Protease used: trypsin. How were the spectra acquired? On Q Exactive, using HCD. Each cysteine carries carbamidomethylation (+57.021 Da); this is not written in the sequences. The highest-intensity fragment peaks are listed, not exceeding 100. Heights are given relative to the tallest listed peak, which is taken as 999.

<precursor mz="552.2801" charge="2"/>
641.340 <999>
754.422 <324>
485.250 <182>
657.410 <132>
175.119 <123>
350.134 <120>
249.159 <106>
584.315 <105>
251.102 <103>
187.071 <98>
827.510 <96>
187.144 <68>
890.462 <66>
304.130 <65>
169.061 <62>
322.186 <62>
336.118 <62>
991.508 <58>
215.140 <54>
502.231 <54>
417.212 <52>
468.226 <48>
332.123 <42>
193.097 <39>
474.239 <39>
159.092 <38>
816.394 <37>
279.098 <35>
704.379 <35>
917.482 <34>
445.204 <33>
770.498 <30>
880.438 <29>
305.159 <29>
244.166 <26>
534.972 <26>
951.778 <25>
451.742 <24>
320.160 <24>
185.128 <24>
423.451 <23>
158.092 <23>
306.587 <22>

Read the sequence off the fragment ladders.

The neutral mass is 1102.546 Da for the 2+ precursor at m/z 552.2801.

y series, reading in from the C-terminus, initial value water plus a proton (19.018):
y1 175.119: +156.101 = R
y2 322.186: +147.067 = F
y3 485.250: +163.064 = Y
y4 584.315: +99.065 = V
y5 641.340: +57.025 = G
y6 754.422: +113.082 = L/I
y7 917.482: +163.060 = Y
Between the last y ion and the whole peptide (MH+): 186.07 = perhaps W, or A + D, or E + G (order unknown)

Start at 1.007 (a proton) and follow the b series from the N-terminus:
b? 187.071: +186.064 = perhaps W, or A + D, or E + G (order unknown)
b? 350.134: +163.063 = Y

These steps get as far as {186.064}YLGVYFR, leaving the gaps open. I and L are not distinguished.

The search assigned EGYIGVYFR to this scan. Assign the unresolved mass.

186.064 = EG (calculated 186.064)
Total: 1102.545 Da calculated, 1102.546 Da from the precursor.

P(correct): 99%
Ions assigned:
  158.092 y1-NH3+
  169.061 b2-H2O+
  175.119 y1+
  187.071 b2+
  305.159 y2-NH3+
  320.160 internal GVY
  322.186 y2+
  332.123 b3-H2O+
  350.134 b3+
  445.204 b4-H2O+
  468.226 y3-NH3+
  485.250 y3+
  502.231 b5-H2O+
  584.315 y4+
  641.340 y5+
  754.422 y6+
  917.482 y7+